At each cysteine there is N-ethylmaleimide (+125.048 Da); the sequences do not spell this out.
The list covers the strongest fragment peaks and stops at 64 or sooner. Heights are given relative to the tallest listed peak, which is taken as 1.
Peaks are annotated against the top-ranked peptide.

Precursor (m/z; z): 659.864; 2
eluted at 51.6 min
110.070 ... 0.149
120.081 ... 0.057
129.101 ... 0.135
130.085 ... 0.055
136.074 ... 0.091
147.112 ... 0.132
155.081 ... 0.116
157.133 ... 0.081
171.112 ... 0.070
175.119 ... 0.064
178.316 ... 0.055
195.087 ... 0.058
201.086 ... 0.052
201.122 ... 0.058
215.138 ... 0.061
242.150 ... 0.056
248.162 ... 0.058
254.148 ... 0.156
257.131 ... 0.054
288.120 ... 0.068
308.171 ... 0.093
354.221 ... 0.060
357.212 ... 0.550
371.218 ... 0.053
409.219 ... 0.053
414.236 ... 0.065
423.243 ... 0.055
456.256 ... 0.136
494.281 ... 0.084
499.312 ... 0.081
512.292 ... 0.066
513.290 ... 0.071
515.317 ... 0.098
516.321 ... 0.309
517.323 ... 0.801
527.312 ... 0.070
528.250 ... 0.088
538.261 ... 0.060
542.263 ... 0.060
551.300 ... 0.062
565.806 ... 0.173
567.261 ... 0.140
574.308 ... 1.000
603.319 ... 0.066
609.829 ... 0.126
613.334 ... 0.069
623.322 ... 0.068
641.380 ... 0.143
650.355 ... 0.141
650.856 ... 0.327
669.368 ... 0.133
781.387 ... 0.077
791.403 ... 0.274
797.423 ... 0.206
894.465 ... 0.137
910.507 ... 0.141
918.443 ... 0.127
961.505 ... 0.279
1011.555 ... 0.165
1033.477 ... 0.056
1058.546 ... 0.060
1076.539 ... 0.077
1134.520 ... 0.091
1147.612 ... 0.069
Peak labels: y(1) 175.119; y(4) 456.256; y(7) 669.368; y(8) 797.423; y(9) 910.507; y(10) 1011.555; y(12)(2+) 603.319; b(2) 171.112; b(3) 308.171; b(4) 409.219; b(6) 650.355; y(11)-H2O(2+) 565.806; parent-H2O(2+) 650.856; int. GVP 254.148; H immonium 110.070
Best candidate: LGHTLQGGVPSPR
Confidence: 0.99
Modifications: none; Residues the ladder does not order: G7-V9, P10-P12

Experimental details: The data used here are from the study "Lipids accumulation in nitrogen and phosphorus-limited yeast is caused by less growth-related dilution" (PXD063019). Species in the dataset: Yarrowia lipolytica and Rhodotorula toruloides. Sample conditions: strain: IFO0880; material: cells; method: label-free data-dependent acquisition, Orbitrap Fusion Lumos. enzyme=trypsin. Fragmentation was carried out by HCD.